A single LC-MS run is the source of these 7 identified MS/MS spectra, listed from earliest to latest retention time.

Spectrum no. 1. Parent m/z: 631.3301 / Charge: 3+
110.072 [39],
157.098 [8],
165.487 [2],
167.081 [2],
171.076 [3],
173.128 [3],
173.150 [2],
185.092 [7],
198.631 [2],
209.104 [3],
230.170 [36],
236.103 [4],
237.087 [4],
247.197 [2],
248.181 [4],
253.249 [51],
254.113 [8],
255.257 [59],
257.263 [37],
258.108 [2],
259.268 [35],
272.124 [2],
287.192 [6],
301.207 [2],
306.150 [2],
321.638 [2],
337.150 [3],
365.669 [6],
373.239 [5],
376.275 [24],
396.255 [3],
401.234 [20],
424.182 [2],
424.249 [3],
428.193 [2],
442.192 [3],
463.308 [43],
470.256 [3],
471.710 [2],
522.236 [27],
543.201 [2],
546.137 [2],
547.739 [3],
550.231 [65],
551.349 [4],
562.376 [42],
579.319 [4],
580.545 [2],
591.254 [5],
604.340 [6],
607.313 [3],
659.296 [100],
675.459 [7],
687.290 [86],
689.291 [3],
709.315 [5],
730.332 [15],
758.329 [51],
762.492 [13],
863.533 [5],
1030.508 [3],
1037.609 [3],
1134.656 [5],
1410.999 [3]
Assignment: [+229.1629]-GNC[+45.9877]HAPSSTSIVSK[+229.1629]
Chance of being right: 90%
Protein: Beta-galactosidase (KIW84_071897, A0A9D4VLY0)
Protein's organism: Pisum sativum
Neutral mass: 1890.968 Da
Fragment ions: 110.072 is H immonium | 157.098 is internal-PS-CO | 167.081 is internal-PS-H2O | 185.092 is internal-PS | 209.104 is internal-HA | 230.170 is intact tag | 254.113 is internal-PSS-H2O | 272.124 is internal-PSS | 287.192 is b1 | 373.239 is a2 | 376.275 is y1 | 401.234 is b2 | 428.193 is b6(2+) | 463.308 is y2 | 471.710 is b7(2+) | 522.236 is a3 | 550.231 is b3 | 562.376 is y3 | 659.296 is a4 | 675.459 is y4 | 687.290 is b4 | 730.332 is a5 | 758.329 is b5 | 762.492 is y5 | 863.533 is y6 | 1037.609 is y8 | 1134.656 is y9

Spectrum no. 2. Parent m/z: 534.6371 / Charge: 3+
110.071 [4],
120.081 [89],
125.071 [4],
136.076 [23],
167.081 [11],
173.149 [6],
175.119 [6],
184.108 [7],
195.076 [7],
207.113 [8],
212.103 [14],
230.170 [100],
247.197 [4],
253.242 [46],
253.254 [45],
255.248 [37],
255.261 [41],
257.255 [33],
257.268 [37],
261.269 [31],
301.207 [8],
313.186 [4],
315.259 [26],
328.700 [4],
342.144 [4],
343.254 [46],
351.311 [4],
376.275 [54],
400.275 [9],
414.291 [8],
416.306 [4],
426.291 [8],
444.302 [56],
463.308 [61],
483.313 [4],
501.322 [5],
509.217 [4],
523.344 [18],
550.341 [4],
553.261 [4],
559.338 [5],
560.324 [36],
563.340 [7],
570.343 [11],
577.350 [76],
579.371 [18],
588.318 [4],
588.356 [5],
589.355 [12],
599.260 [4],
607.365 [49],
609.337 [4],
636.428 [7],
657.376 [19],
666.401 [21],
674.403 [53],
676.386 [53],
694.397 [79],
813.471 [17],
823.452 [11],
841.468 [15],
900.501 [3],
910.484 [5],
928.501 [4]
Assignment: (+229.16)-ITYSFSPNSK(+229.16)
Chance of being right: 99%
Error: +1.8 ppm
Protein: Aspartyl aminopeptidase (KIW84_054054, A0A9D4WUR9)
Protein's organism: Pisum sativum
Neutral mass: 1600.889 Da
Fragment ions: 120.081 is F immonium | 136.076 is Y immonium | 184.108 is internal-PN-CO | 212.103 is internal-PN | 230.170 is intact tag | 315.259 is a1 | 328.700 is y4-H2O(2+) | 343.254 is b1 | 376.275 is y1 | 416.306 is a2 | 426.291 is b2-H2O | 444.302 is b2 | 463.308 is y2 | 559.338 is y3-H2O | 560.324 is y3-NH3 | 577.350 is y3 | 579.371 is a3 | 589.355 is b3-H2O | 607.365 is b3 | 657.376 is y4-NH3 | 666.401 is a4 | 674.403 is y4 | 676.386 is b4-H2O | 694.397 is b4 | 813.471 is a5 | 823.452 is b5-H2O | 841.468 is b5 | 900.501 is a6 | 910.484 is b6-H2O | 928.501 is b6

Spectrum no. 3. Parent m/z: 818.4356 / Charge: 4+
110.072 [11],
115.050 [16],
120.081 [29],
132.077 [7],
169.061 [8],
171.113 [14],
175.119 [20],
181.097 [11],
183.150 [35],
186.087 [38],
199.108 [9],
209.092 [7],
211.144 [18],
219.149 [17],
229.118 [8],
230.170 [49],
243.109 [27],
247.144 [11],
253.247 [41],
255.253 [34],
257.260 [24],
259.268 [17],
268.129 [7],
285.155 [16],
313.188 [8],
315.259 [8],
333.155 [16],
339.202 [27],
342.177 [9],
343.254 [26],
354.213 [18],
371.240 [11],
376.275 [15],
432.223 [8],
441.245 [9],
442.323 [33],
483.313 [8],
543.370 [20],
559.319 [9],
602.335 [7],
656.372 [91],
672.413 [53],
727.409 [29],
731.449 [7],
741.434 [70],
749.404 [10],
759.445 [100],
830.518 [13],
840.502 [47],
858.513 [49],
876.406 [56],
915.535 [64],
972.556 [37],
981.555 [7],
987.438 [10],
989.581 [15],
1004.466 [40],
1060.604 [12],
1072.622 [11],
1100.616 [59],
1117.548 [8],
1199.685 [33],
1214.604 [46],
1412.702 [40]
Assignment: [+229.1629]-IVTESVGGQVVGQFVEPTPLQC[+45.9877]APTSPVR
Chance of being right: 90%
Protein: SMP domain-containing protein (KIW84_065611, A0A9D4WDI4)
Protein's organism: Pisum sativum
Neutral mass: 3269.713 Da
Fragment ions: 115.050 is internal-GG | 120.081 is F immonium | 171.113 is internal-PT-CO | 175.119 is y1 | 181.097 is internal-PT-H2O | 183.150 is internal-PL-CO | 186.087 is internal-GQ | 199.108 is internal-PT | 211.144 is internal-PL | 219.149 is internal-FV-CO | 229.118 is internal-VE | 230.170 is intact tag | 243.109 is internal-GGQ | 247.144 is internal-FV | 285.155 is internal-GQV | 315.259 is a1 | 333.155 is internal-GQF | 339.202 is internal-PLQ | 342.177 is internal-VGGQ | 343.254 is b1 | 354.213 is y3-NH3 | 371.240 is y3 | 432.223 is internal-VGQF | 441.245 is y4-NH3 | 442.323 is b2 | 543.370 is b3 | 559.319 is y5 | 656.372 is y6 | 672.413 is b4 | 727.409 is y7 | 731.449 is a5 | 741.434 is b5-H2O | 759.445 is b5 | 830.518 is a6 | 840.502 is b6-H2O | 858.513 is b6 | 876.406 is y8 | 915.535 is b7 | 972.556 is b8 | 987.438 is y9-NH3 | 1004.466 is y9 | 1072.622 is a9 | 1100.616 is b9 | 1117.548 is y10 | 1199.685 is b10 | 1214.604 is y11 | 1412.702 is y13

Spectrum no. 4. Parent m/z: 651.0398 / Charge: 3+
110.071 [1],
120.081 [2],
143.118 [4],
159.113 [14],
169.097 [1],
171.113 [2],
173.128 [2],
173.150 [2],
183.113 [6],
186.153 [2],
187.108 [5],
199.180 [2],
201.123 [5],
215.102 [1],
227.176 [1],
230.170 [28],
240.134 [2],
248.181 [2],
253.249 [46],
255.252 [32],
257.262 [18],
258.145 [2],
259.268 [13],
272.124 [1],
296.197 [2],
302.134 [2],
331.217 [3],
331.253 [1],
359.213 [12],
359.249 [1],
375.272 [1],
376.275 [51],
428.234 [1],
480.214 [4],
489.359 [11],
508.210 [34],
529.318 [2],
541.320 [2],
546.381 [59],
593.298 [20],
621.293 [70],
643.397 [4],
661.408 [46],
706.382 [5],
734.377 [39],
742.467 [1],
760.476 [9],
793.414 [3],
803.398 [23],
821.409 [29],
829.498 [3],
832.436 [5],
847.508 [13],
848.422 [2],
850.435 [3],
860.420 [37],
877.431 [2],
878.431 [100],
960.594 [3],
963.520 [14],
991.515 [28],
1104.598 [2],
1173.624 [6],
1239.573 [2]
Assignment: [+229.1629]-EC[+45.9877]ILSGLLSVDGLK[+229.1629]
Chance of being right: 90%
Neutral mass: 1950.098 Da
Fragment ions: 143.118 is internal-GL-CO | 159.113 is internal-SV-CO | 169.097 is internal-SV-H2O | 171.113 is internal-GL | 173.128 is internal-LS-CO | 183.113 is internal-LS-H2O | 187.108 is internal-SV | 199.180 is internal-IL-CO | 201.123 is internal-LS | 215.102 is internal-VD | 227.176 is internal-IL | 230.170 is intact tag | 240.134 is internal-LSG-H2O | 258.145 is internal-LSG | 272.124 is internal-VDG | 302.134 is internal-SVD | 331.217 is a1 | 359.213 is b1 | 359.249 is y1-NH3 | 376.275 is y1 | 480.214 is a2 | 489.359 is y2 | 508.210 is b2 | 546.381 is y3 | 593.298 is a3 | 621.293 is b3 | 643.397 is y4-H2O | 661.408 is y4 | 706.382 is a4 | 734.377 is b4 | 742.467 is y5-H2O | 760.476 is y5 | 793.414 is a5 | 803.398 is b5-H2O | 821.409 is b5 | 829.498 is y6-H2O | 847.508 is y6 | 850.435 is a6 | 860.420 is b6-H2O | 878.431 is b6 | 960.594 is y7 | 963.520 is a7 | 991.515 is b7 | 1104.598 is b8 | 1173.624 is b9-H2O

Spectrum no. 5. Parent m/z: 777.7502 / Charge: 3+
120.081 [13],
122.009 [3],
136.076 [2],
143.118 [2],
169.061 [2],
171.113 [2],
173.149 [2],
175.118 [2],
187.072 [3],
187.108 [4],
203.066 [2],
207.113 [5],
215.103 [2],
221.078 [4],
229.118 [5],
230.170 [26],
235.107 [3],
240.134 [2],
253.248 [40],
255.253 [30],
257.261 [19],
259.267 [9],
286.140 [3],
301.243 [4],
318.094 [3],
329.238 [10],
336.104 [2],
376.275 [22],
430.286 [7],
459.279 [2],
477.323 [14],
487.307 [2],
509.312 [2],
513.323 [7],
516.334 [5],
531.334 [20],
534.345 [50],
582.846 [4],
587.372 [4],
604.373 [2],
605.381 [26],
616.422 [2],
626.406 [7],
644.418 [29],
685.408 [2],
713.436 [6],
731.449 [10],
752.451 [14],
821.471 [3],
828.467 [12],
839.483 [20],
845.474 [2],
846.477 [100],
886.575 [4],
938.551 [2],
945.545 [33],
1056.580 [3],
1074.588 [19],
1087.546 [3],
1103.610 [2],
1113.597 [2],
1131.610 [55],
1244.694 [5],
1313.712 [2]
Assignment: [+229.1629]-VTTLSDVEGLC[+45.9877]VSFAGTK[+229.1629]
Chance of being right: 90%
Neutral mass: 2330.229 Da
Fragment ions: 120.081 is F immonium | 143.118 is internal-GL-CO | 169.061 is internal-EG-H2O | 171.113 is internal-GL | 187.072 is internal-EG | 187.108 is internal-VS | 203.066 is internal-SD | 207.113 is internal-SF-CO | 215.103 is internal-DV | 229.118 is internal-VE | 230.170 is intact tag | 235.107 is internal-SF | 286.140 is internal-VEG | 301.243 is a1 | 318.094 is internal-C[+45.9877]VS-H2O | 329.238 is b1 | 336.104 is internal-C[+45.9877]VS | 376.275 is y1 | 430.286 is b2 | 477.323 is y2 | 513.323 is b3-H2O | 516.334 is y3-H2O | 531.334 is b3 | 534.345 is y3 | 587.372 is y4-H2O | 605.381 is y4 | 616.422 is a4 | 626.406 is b4-H2O | 644.418 is b4 | 713.436 is b5-H2O | 731.449 is b5 | 752.451 is y5 | 821.471 is y6-H2O | 828.467 is b6-H2O | 839.483 is y6 | 846.477 is b6 | 938.551 is y7 | 945.545 is b7 | 1056.580 is b8-H2O | 1074.588 is b8 | 1087.546 is y8 | 1103.610 is a9 | 1113.597 is b9-H2O | 1131.610 is b9 | 1244.694 is b10

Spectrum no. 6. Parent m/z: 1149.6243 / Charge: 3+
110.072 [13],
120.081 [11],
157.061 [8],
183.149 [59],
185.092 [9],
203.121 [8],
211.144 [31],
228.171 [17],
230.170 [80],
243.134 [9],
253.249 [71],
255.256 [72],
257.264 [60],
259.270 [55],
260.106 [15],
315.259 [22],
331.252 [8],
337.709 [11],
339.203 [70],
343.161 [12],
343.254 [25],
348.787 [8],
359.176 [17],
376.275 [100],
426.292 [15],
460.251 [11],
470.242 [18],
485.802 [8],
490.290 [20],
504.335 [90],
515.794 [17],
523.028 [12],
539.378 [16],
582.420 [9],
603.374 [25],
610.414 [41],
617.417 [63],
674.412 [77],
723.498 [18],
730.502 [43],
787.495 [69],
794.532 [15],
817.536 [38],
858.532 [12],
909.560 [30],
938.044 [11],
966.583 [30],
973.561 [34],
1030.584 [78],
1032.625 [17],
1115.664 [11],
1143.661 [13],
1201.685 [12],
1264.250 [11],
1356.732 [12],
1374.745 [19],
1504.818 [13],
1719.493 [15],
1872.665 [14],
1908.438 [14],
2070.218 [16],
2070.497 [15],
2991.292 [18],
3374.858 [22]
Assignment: (+229.16)-IM(+15.99)LAIADGLGSSPIQMVLEDDSQSLLQK(+229.16)
Chance of being right: 99%
Error: +1.6 ppm
Protein: EF-hand domain-containing protein (KIW84_044709, A0A9D4XIE0)
Protein's organism: Pisum sativum
Neutral mass: 3445.851 Da
Fragment ions: 183.149 is internal-PI-CO | 185.092 is internal-SP | 211.144 is internal-PI | 230.170 is intact tag | 243.134 is internal-LE | 260.106 is internal-QM | 315.259 is a1 | 339.203 is internal-PIQ | 343.161 is internal-DGLG | 343.254 is b1 | 359.176 is internal-QMV | 376.275 is y1 | 426.292 is b2-CH4SO | 470.242 is internal-PIQM | 490.290 is b2 | 504.335 is y2 | 539.378 is b3-CH4SO | 603.374 is b3 | 610.414 is b4-CH4SO | 617.417 is y3 | 674.412 is b4 | 723.498 is b5-CH4SO | 730.502 is y4 | 787.495 is b5 | 794.532 is b6-CH4SO | 817.536 is y5 | 858.532 is b6 | 909.560 is b7-CH4SO | 966.583 is b8-CH4SO | 973.561 is b7 | 1030.584 is b8 | 1032.625 is y7 | 1115.664 is a9 | 1143.661 is b9 | 1356.732 is b12-H2O | 1374.745 is b12 | 1504.818 is y11

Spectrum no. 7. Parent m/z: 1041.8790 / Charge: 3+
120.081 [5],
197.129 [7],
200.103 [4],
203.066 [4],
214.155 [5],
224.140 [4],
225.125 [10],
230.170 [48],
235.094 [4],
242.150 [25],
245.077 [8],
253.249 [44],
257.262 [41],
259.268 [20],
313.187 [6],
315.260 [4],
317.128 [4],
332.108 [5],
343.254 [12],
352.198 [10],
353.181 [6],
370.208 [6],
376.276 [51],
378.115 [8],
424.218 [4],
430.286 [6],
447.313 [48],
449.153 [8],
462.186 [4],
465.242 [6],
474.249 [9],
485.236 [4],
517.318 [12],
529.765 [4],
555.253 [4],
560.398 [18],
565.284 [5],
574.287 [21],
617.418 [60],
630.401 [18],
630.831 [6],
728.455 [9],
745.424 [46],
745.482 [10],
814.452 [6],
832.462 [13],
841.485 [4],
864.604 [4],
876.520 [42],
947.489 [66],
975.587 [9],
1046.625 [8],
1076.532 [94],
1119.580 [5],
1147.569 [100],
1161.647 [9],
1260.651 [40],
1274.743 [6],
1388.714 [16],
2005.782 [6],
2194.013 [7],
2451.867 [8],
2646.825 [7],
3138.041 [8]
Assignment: [+229.1629]-ISSLDSDEAIQLQAC[+45.9877]LDAVMQGLAK[+229.1629]
Chance of being right: 90%
Protein: glutamate N-acetyltransferase (KIW84_061833, A0A9D4W3I3)
Protein's organism: Pisum sativum
Neutral mass: 3122.615 Da
Fragment ions: 200.103 is internal-QA | 203.066 is internal-DS | 214.155 is internal-IQ-CO | 230.170 is intact tag | 242.150 is internal-IQ | 245.077 is internal-DE | 313.187 is internal-AIQ | 315.260 is a1 | 317.128 is internal-MQG | 332.108 is internal-SDE | 343.254 is b1 | 370.208 is internal-QLQ | 376.276 is y1 | 378.115 is internal-C[+45.9877]LD | 430.286 is b2 | 447.313 is y2 | 449.153 is internal-AC[+45.9877]LD | 462.186 is internal-LQAC[+45.9877] | 517.318 is b3 | 560.398 is y3 | 617.418 is y4 | 630.401 is b4 | 728.455 is y5-NH3 | 745.424 is b5 | 745.482 is y5 | 814.452 is b6-H2O | 832.462 is b6 | 876.520 is y6 | 947.489 is b7 | 975.587 is y7 | 1046.625 is y8 | 1076.532 is b8 | 1119.580 is a9 | 1147.569 is b9 | 1161.647 is y9 | 1260.651 is b10 | 1274.743 is y10 | 1388.714 is b11

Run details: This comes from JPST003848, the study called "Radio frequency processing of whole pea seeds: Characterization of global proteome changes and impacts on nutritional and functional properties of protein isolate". Derived from Lathyrus oleraceus subsp. oleraceus. Recorded for this sample: material: seed protein isolate. Digest: trypsin. The instrument used was Q Exactive.